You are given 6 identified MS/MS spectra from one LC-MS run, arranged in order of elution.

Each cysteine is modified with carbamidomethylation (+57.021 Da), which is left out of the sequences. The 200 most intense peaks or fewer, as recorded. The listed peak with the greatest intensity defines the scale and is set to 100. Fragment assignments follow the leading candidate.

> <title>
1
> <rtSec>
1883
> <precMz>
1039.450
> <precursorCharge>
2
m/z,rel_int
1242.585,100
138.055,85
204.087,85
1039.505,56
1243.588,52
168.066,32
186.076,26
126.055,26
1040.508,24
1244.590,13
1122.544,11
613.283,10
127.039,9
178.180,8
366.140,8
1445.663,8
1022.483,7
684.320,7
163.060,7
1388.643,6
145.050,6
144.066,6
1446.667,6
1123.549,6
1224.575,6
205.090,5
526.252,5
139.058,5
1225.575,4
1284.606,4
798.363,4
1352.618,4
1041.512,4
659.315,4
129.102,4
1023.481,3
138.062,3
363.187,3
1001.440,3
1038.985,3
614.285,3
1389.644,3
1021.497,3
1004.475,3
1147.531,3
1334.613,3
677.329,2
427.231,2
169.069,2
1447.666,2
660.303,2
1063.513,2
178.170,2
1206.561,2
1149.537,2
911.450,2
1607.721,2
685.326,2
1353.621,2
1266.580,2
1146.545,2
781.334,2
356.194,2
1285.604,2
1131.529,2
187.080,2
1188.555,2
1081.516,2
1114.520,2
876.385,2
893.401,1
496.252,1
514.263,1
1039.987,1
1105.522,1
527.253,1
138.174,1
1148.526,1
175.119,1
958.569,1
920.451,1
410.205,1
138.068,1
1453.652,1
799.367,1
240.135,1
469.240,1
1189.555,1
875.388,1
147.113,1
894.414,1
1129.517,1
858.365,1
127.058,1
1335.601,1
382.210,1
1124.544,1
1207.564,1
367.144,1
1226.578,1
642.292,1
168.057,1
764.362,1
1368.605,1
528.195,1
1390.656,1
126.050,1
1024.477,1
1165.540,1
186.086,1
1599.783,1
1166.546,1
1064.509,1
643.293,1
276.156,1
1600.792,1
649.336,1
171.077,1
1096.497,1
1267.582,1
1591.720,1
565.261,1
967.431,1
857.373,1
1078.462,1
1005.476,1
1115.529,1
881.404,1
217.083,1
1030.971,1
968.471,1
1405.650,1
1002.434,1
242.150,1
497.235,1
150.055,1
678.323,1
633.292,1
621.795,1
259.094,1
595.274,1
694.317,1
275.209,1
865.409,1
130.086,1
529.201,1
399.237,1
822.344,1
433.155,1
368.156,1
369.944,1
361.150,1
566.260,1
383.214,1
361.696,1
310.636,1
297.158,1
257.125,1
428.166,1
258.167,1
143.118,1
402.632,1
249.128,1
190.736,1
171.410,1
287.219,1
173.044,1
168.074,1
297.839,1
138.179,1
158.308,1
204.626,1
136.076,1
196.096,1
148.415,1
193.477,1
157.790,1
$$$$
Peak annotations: 147.113 y1 +K, 363.187 y3 +SE, 526.252 y4 +Y, 613.283 y5 +S, 684.320 y6 +A, 798.363 y7 +N, 911.450 y8 +I, 356.194 b4, 427.231 b5 +A, 514.263 b6 +S, 677.329 b7 +Y, 764.362 b8 +S, 893.401 b9 +E, 129.102 y1-H2O, 781.334 y7-NH3, 410.205 b5-NH3, 496.252 b6-H2O, 659.315 b7-H2O, 660.303 b7-NH3, 875.388 b9-H2O, 399.237 a5, 649.336 a7, 865.409 a9, 138.055 HexNAc fragment, 144.066 HexNAc fragment, 168.066 HexNAc-2H2O, 186.076 HexNAc-H2O, 204.087 HexNAc, 366.140 HexHexNAc, 528.195 Hex2HexNAc, 1242.585 Y1, 1388.643 Y1+Fuc, 1445.663 Y2, 1607.721 Y3, 186.086 int NA, 217.083 int SE, 169.069 HexNAc-2H2O M+1, 187.080 HexNAc-H2O M+1, 205.090 HexNAc M+1, 367.144 HexHexNAc M+1, 527.253 y4 M+1, 529.201 Hex2HexNAc M+1, 614.285 y5 M+1, 685.326 y6 M+1, 799.367 y7 M+1, 1243.588 Y1 M+1, 1244.590 Y1 M+2, 1389.644 Y1+Fuc M+1, 1390.656 Y1+Fuc M+2, 1446.667 Y2 M+1, 1447.666 Y2 M+2
Call: AGIN[+1038.3751]ASYSEK (prob. 90%)

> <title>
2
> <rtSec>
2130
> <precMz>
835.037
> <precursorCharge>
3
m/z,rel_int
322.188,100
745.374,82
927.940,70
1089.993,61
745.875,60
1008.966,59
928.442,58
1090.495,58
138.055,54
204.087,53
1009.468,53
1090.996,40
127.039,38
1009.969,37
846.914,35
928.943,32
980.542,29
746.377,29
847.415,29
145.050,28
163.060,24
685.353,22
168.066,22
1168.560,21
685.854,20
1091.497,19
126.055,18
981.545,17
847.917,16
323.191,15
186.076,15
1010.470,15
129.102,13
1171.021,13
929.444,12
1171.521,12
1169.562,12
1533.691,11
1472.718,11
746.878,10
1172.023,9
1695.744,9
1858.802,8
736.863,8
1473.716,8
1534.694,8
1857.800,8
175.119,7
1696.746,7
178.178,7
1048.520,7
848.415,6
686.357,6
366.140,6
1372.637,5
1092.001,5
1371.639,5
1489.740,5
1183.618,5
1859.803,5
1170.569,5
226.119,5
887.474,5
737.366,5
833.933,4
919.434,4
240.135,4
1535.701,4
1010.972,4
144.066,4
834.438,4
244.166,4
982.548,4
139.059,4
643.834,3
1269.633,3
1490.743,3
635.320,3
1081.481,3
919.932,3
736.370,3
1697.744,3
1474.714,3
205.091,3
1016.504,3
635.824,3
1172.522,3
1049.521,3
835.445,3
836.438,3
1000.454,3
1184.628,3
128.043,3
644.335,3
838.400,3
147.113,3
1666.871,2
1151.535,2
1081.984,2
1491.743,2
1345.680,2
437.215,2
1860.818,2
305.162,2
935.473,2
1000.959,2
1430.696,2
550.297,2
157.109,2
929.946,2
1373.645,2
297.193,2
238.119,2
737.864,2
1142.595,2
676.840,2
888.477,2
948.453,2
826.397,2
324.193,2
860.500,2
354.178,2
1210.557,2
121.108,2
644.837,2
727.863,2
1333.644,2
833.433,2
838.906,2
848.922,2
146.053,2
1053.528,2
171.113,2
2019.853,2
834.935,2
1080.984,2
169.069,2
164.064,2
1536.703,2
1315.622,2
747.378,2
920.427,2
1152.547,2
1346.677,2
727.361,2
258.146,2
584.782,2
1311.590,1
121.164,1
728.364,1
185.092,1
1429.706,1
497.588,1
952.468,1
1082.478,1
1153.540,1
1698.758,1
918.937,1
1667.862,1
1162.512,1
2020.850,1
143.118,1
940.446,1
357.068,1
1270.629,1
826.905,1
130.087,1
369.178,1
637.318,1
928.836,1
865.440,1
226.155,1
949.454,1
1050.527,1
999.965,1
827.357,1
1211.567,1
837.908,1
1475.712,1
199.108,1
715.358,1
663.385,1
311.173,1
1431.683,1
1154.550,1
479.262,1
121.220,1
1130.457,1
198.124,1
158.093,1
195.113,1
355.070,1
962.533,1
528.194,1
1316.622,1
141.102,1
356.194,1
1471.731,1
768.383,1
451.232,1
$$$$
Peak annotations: 175.119 y1 +R, 322.188 y2 +F, 437.215 y3 +D, 550.297 y4 +I, 663.385 y5 +L, 887.474 y7 +SH, 157.109 y1-H2O, 305.162 y2-NH3, 833.433 b7-NH3, 948.453 b8-NH3, 138.055 HexNAc fragment, 144.066 HexNAc fragment, 168.066 HexNAc-2H2O, 186.076 HexNAc-H2O, 204.087 HexNAc, 366.140 HexHexNAc, 643.834 Y0 2+, 745.374 Y1 2+, 846.914 Y2 2+, 927.940 Y3 2+, 1008.966 Y4 2+, 1089.993 Y5 2+, 1489.740 Y1, 479.262 int HLID, 139.059 HexNAc fragment M+1, 169.069 HexNAc-2H2O M+1, 205.091 HexNAc M+1, 323.191 y2 M+1, 324.193 y2 M+2, 644.335 Y0 2+ M+1, 644.837 Y0 2+ M+2, 745.875 Y1 2+ M+1, 746.377 Y1 2+ M+2, 746.878 Y1 2+ M+3, 847.415 Y2 2+ M+1, 847.917 Y2 2+ M+2, 848.415 Y2 2+ M+3, 888.477 y7 M+1, 928.442 Y3 2+ M+1, 928.943 Y3 2+ M+2, 929.444 Y3 2+ M+3, 949.454 b8-NH3 M+1, 1009.468 Y4 2+ M+1, 1009.969 Y4 2+ M+2, 1010.470 Y4 2+ M+3, 1090.495 Y5 2+ M+1, 1090.996 Y5 2+ M+2, 1091.497 Y5 2+ M+3, 1490.743 Y1 M+1, 1491.743 Y1 M+2
Call: RN[+1216.4229]ESHLIDFR (prob. 90%)

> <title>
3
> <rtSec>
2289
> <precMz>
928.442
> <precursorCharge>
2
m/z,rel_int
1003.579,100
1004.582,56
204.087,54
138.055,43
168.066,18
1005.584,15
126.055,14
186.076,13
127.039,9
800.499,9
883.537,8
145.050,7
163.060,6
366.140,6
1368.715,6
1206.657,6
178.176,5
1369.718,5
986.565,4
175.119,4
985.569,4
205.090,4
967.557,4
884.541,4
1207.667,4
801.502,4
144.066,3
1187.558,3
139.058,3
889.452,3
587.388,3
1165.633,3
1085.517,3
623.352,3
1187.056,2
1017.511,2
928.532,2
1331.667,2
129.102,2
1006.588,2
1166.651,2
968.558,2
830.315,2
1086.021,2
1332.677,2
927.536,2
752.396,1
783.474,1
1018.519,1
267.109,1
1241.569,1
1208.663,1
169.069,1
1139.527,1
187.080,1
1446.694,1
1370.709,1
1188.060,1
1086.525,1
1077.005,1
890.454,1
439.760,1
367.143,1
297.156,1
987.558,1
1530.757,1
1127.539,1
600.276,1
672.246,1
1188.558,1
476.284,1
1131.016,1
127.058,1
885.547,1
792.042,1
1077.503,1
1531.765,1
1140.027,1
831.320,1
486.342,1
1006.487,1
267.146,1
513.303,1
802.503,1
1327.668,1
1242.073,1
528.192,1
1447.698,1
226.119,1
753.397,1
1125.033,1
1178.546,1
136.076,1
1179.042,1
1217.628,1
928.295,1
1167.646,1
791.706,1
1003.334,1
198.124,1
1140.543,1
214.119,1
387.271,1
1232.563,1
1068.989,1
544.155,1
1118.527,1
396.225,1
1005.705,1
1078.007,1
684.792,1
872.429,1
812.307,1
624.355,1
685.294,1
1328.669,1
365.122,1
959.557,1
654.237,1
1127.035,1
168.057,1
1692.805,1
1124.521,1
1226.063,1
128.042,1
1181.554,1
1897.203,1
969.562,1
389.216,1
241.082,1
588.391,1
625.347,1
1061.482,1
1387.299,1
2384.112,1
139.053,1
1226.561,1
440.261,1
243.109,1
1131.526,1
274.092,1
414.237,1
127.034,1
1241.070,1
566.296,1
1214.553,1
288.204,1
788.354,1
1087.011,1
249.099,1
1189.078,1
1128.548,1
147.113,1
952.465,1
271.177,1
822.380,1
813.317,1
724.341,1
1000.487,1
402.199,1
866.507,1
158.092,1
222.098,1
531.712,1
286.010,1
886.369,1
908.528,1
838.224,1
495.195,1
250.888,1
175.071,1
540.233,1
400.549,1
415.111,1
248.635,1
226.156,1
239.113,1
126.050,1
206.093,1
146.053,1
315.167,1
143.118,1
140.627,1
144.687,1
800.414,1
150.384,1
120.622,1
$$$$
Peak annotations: 175.119 y1 +R, 587.388 y5, 297.156 b3-H2O, 138.055 HexNAc fragment, 144.066 HexNAc fragment, 168.066 HexNAc-2H2O, 186.076 HexNAc-H2O, 204.087 HexNAc, 366.140 HexHexNAc, 800.499 Y0, 1003.579 Y1, 1206.657 Y2, 1368.715 Y3, 1530.757 Y4, 139.058 HexNAc fragment M+1, 169.069 HexNAc-2H2O M+1, 187.080 HexNAc-H2O M+1, 205.090 HexNAc M+1, 206.093 HexNAc M+2, 367.143 HexHexNAc M+1, 588.391 y5 M+1, 801.502 Y0 M+1, 802.503 Y0 M+2, 1004.582 Y1 M+1, 1005.584 Y1 M+2, 1006.588 Y1 M+3, 1207.667 Y2 M+1, 1208.663 Y2 M+2, 1369.718 Y3 M+1, 1370.709 Y3 M+2, 1531.765 Y4 M+1
Call: N[+1054.3700]VTVVLR as its M+1 isotope (prob. 90%)

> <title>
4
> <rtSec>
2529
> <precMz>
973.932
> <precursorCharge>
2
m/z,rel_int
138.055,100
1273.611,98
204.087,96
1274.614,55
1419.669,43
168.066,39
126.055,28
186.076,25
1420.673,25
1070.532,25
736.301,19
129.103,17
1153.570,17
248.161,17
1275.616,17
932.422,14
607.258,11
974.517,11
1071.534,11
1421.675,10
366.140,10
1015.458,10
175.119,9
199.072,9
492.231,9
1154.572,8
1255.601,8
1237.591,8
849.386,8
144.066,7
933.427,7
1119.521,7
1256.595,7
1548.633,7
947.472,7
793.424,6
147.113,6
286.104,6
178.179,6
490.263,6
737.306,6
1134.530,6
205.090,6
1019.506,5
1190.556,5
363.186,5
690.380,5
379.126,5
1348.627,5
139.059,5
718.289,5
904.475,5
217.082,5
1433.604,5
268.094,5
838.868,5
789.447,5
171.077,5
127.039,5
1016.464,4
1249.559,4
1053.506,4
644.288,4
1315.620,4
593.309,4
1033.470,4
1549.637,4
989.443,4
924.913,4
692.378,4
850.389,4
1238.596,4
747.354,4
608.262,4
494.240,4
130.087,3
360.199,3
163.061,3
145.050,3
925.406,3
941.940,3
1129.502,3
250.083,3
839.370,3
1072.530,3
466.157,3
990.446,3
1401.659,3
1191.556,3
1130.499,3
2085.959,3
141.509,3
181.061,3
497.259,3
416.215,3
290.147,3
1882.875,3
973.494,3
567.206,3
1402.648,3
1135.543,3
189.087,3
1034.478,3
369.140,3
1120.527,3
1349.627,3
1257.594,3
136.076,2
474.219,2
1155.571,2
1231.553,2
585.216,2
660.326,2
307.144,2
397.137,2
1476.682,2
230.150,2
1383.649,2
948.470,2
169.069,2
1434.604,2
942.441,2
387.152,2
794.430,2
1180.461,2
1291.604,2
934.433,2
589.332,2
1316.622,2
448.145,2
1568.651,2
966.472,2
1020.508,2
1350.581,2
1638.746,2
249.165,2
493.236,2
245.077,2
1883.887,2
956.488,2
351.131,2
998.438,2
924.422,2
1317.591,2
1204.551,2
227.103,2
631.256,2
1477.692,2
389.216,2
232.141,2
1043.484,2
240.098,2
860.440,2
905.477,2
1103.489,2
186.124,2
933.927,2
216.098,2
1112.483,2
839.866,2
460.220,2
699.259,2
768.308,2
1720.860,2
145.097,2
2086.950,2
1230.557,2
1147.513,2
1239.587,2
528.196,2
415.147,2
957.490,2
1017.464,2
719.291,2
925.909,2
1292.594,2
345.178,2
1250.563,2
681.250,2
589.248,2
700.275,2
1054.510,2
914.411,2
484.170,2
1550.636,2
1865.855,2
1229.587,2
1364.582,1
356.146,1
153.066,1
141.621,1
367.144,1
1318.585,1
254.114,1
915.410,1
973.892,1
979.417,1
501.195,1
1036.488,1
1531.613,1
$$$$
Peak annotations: 175.119 y1 +R, 494.240 y4 +MST, 593.309 y5 +V, 692.378 y6 +V, 793.424 y7 +T, 956.488 y8 +Y, 138.055 HexNAc fragment, 144.066 HexNAc fragment, 168.066 HexNAc-2H2O, 186.076 HexNAc-H2O, 204.087 HexNAc, 366.140 HexHexNAc, 1070.532 Y0, 1273.611 Y1, 1419.669 Y1+Fuc, 1476.682 Y2, 1638.746 Y3, 171.077 int ST-H2O, 189.087 int ST, 136.076 Y immonium, 139.059 HexNAc fragment M+1, 169.069 HexNAc-2H2O M+1, 205.090 HexNAc M+1, 367.144 HexHexNAc M+1, 794.430 y7 M+1, 957.490 y8 M+1, 1071.534 Y0 M+1, 1072.530 Y0 M+2, 1274.614 Y1 M+1, 1275.616 Y1 M+2, 1420.673 Y1+Fuc M+1, 1421.675 Y1+Fuc M+2, 1477.692 Y2 M+1
Call: N[+876.3223]YTVVMSTR (prob. 90%)

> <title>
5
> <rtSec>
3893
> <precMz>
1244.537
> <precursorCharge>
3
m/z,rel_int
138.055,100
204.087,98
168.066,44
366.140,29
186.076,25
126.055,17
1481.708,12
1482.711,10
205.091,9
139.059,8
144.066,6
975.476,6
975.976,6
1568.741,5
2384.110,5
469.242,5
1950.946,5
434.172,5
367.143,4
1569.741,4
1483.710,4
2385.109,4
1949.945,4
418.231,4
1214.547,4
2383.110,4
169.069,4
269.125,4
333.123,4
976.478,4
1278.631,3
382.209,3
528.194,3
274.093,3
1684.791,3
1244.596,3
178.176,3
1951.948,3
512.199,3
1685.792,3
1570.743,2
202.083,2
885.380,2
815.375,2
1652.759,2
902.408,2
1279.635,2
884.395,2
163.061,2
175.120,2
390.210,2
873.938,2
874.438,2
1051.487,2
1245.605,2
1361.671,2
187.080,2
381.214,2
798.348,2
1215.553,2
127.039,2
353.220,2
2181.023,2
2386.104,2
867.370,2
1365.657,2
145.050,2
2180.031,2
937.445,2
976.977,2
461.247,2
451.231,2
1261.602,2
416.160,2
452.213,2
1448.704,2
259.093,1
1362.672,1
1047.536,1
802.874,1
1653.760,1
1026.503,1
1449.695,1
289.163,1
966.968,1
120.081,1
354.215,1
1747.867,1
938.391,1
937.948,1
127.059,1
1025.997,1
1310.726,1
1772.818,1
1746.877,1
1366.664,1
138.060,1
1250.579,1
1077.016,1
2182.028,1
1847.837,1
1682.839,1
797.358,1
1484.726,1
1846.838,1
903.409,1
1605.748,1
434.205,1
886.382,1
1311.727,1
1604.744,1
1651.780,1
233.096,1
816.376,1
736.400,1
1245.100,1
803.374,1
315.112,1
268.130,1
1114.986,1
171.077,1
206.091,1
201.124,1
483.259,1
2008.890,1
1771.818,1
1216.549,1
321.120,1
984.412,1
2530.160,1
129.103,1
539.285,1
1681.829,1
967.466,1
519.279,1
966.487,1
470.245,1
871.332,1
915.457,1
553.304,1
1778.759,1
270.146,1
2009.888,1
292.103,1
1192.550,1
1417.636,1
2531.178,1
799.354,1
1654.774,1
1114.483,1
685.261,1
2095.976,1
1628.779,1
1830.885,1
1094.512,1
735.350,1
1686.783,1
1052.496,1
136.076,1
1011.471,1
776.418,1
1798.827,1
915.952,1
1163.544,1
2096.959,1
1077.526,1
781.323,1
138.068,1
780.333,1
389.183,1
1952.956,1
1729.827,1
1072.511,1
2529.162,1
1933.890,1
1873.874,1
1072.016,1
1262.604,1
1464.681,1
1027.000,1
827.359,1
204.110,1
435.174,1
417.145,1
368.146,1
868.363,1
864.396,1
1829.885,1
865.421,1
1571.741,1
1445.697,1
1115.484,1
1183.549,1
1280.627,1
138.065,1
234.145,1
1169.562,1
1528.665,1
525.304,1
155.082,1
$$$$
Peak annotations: 175.120 y1 +R, 289.163 y2 +N, 390.210 y3 +T, 461.247 y4 +A, 1278.631 y11, 1365.657 y12 +S, 1746.877 y16, 873.938 y16 2+, 202.083 b2 +NS, 333.123 b3 +M, 434.172 b4 +T, 815.375 b8, 902.408 b9 +S, 1261.602 y11-NH3, 315.112 b3-H2O, 416.160 b4-H2O, 797.358 b8-H2O, 798.348 b8-NH3, 884.395 b9-H2O, 885.380 b9-NH3, 1772.818 b17-H2O, 138.055 HexNAc fragment, 144.066 HexNAc fragment, 168.066 HexNAc-2H2O, 186.076 HexNAc-H2O, 204.087 HexNAc, 366.140 HexHexNAc, 512.199 HexHexNAcFuc, 528.194 Hex2HexNAc, 2180.031 Y0, 2383.110 Y1, 155.082 int PG, 201.124 int LS, 233.096 int MT, 269.125 int PGN, 382.209 int PGNL, 469.242 int PGNLS, 169.069 HexNAc-2H2O M+1, 187.080 HexNAc-H2O M+1, 205.091 HexNAc M+1, 206.091 HexNAc M+2, 367.143 HexHexNAc M+1, 368.146 HexHexNAc M+2, 435.174 b4 M+1, 470.245 int PGNLS M+1, 799.354 b8-NH3 M+1, 816.376 b8 M+1, 874.438 y16 2+ M+1, 886.382 b9-NH3 M+1, 903.409 b9 M+1, 1262.604 y11-NH3 M+1, 1279.635 y11 M+1, 1366.664 y12 M+1, 1747.867 y16 M+1, 2181.023 Y0 M+1, 2182.028 Y0 M+2, 2384.110 Y1 M+1, 2385.109 Y1 M+2, 2386.104 Y1 M+3
Call: NSMTPGNLSPGIYLCNATNR, glycosylated (about 1550 Da of glycan, composition uncertain), taking the precursor as the M+2 isotope peak (prob. 90%)

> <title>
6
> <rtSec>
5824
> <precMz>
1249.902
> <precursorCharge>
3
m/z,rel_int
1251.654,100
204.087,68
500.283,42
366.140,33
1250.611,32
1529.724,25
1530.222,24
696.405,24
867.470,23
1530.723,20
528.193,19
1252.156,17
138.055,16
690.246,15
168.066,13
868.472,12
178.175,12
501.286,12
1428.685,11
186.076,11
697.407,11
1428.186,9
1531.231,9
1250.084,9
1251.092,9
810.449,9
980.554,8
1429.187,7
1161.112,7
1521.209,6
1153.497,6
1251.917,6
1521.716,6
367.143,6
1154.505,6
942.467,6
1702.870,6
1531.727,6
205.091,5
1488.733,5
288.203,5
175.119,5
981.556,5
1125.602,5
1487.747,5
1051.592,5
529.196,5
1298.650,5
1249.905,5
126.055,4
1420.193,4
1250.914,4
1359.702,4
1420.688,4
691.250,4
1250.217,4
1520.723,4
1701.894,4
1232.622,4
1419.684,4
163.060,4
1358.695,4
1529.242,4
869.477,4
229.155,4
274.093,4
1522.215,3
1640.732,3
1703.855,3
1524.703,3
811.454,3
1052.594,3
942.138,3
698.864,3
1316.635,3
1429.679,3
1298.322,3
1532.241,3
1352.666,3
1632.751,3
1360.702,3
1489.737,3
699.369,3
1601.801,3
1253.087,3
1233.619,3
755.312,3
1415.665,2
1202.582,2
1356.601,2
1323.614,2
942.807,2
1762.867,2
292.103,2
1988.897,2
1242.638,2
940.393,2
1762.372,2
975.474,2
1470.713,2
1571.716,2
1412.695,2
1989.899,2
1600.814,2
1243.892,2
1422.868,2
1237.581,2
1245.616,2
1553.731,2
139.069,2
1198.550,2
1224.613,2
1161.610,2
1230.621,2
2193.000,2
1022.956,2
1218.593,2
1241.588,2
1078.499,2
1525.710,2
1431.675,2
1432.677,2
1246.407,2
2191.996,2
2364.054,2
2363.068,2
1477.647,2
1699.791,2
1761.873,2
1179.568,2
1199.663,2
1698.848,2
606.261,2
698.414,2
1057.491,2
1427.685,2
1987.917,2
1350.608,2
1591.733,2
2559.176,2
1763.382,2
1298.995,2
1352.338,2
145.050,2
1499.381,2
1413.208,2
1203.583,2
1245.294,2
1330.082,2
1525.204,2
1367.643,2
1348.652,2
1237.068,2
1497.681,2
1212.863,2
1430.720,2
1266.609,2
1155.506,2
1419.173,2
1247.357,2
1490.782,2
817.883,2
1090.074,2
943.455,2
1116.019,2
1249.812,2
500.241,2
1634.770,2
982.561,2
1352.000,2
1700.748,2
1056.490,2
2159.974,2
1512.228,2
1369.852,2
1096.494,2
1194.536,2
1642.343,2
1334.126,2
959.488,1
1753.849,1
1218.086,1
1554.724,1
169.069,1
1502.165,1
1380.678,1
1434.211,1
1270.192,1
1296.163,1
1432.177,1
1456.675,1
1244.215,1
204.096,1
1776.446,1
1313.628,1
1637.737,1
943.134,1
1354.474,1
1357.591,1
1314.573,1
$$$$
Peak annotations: 175.119 y1 +R, 288.203 y2 +I, 500.283 y4 +PD, 696.405 y6 +PV, 810.449 y7 +N, 867.470 y8 +G, 980.554 y9 +L, 1051.592 y10 +A, 1358.695 y12 +CF, 1487.747 y13 +E, 1600.814 y14 +L, 755.312 b6, 940.393 b8 +GQ, 1153.497 b10 +NV, 1367.643 b12 +TL, 1987.917 b17, 1470.713 y13-NH3, 606.261 b5-H2O, 1350.608 b12-NH3, 138.055 HexNAc fragment, 168.066 HexNAc-2H2O, 186.076 HexNAc-H2O, 204.087 HexNAc, 366.140 HexHexNAc, 528.193 Hex2HexNAc, 1427.685 Y0 2+, 1529.242 Y1 2+, 169.069 HexNAc-2H2O M+1, 205.091 HexNAc M+1, 367.143 HexHexNAc M+1, 501.286 y4 M+1, 529.196 Hex2HexNAc M+1, 697.407 y6 M+1, 698.414 y6 M+2, 811.454 y7 M+1, 868.472 y8 M+1, 869.477 y8 M+2, 981.556 y9 M+1, 982.561 y9 M+2, 1052.594 y10 M+1, 1154.505 b10 M+1, 1155.506 b10 M+2, 1359.702 y12 M+1, 1360.702 y12 M+2
Call: DIYTMMGQNVTLECFALGNPVPDIR with an N-glycan of about 892 Da, composition not settled, taking the precursor as the M+1 isotope peak (prob. 90%)

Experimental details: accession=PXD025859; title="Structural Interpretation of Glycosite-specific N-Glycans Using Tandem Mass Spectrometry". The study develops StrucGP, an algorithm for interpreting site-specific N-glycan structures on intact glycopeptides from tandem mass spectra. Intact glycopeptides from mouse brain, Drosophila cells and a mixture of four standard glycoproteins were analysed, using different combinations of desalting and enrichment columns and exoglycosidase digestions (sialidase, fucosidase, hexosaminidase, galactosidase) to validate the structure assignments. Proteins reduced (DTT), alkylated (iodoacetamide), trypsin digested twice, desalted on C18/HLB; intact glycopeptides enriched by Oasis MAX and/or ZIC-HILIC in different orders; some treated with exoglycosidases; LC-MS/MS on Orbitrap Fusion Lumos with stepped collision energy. Sample details: organism: Mus musculus; material: brain; treatment: hexosaminidase. Proteins were digested with trypsin. Note that the data were acquired on Orbitrap Fusion Lumos with HCD fragmentation.